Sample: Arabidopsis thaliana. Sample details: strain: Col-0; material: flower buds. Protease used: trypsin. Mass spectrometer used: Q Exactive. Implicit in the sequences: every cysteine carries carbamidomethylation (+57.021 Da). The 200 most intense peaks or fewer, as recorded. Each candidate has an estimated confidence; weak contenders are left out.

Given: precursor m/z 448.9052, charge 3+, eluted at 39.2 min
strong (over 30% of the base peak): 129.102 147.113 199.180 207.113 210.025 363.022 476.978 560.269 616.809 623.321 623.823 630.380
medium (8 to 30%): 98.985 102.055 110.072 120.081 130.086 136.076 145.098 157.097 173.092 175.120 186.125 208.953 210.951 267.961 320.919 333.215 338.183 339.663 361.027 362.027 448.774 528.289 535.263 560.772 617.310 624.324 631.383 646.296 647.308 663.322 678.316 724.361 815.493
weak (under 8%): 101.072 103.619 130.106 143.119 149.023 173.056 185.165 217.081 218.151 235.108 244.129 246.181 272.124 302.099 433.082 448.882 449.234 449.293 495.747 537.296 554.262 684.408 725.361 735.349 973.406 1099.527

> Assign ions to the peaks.
147.11 → y1
246.18 → y2
333.22 → y3
630.38 → y6
815.49 → y8
537.30 → y10²⁺
623.32 → y12²⁺
157.10 → b2
272.12 → b3
1099.53 → b11
130.09 → y1-NH3
528.29 → y10-H2O²⁺
129.10 → a2
244.13 → a3
302.10 → int(GDE)
102.06 → Imm-E
130.11 → a2 M+1
623.82 → y12²⁺ M+1
624.32 → y12²⁺ M+2
631.38 → y6 M+1

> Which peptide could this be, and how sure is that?
VGDEEGKPTVSVK (99%)

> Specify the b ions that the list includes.
b2, b3 and b11.

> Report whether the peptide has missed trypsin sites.
Zero.